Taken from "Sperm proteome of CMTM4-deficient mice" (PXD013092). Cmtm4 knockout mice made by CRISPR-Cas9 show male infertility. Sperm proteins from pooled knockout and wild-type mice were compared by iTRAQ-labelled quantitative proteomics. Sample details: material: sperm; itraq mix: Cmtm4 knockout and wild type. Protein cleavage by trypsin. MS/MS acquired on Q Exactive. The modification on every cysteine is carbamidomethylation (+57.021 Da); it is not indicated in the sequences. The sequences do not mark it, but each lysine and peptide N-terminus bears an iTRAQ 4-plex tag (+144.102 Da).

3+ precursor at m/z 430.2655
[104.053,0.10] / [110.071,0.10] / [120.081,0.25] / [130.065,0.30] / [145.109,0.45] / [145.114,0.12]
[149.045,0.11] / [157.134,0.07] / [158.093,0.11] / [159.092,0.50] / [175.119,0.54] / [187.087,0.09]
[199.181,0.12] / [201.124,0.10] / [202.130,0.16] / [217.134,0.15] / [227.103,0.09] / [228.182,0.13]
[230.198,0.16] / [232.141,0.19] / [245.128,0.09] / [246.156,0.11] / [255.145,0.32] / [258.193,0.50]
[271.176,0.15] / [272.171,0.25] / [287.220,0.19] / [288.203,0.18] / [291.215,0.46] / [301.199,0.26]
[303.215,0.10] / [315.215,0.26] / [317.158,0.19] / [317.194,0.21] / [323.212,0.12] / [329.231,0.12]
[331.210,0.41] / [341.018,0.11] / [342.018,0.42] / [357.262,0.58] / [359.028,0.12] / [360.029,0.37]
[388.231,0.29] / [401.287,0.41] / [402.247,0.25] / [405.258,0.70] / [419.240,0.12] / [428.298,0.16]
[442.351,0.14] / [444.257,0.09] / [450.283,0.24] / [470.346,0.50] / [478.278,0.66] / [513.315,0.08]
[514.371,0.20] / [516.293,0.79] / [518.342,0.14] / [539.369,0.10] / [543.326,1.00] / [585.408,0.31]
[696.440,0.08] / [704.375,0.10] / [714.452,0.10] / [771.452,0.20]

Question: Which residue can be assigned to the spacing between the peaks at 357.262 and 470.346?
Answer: Between the peaks lies a gap of 113.084, matching leucine or isoleucine (L/I), for which the residue mass is 113.084.

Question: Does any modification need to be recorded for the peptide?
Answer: None.

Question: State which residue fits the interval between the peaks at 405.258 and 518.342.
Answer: That is a gap of 113.084, so it matches leucine or isoleucine (L/I) (residue mass 113.084).

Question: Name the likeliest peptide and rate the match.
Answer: LVLWDINK
Estimated confidence: 98%

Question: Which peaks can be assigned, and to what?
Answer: 291.215 -> y1+ +K, 405.258 -> y2+ +N, 518.342 -> y3+ +I, 258.193 -> b1+ +L, 357.262 -> b2+ +V, 470.346 -> b3+ +L, 771.452 -> b5+ +WD, 388.231 -> y2-NH3+, 230.198 -> a1+, 442.351 -> a3+, 159.092 -> immonium W, 145.109 -> whole tag
Further peaks fit a co-eluting peptide: SVFPEAIIIR [z=3] - 175.119 -> y1+, 288.203 -> y2+, 331.210 -> b2+, 401.287 -> y3+, 478.278 -> b3+, 514.371 -> y4+, 585.408 -> y5+, 704.375 -> b5+, 714.452 -> y6+